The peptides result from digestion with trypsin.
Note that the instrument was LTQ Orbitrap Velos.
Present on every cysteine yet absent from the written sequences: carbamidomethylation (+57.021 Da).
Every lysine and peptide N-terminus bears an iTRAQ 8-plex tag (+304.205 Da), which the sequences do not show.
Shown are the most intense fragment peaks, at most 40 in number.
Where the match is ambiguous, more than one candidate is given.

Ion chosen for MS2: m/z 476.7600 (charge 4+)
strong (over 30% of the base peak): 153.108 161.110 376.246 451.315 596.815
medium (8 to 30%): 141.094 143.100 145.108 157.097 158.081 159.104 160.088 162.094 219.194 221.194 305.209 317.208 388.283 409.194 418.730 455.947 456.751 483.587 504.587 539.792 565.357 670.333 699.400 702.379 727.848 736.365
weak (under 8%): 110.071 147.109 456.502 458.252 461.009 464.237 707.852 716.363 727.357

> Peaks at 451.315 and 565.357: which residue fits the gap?
The observed gap, 114.042, agrees with the residue mass of asparagine (N), 114.043.

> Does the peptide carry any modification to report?
Yes. To report: oxidation on M9.

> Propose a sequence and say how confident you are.
APPEHIENM[+15.9949]NK
Confidence: confident

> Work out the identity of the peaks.
110.071 Imm-H
305.209 cleaved tag
376.246 b1
418.730 b5^2
451.315 y1
539.792 b7^2
565.357 y2
596.815 b8^2
670.333 b9^2
699.400 b4
707.852 y9-NH3^2
716.363 y9^2
727.357 b10^2

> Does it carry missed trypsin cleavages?
The peptide contains none.

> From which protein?
Annexin (PTTT1_LOCUS43876, A0A8J9TVY7), residues 211 to 221.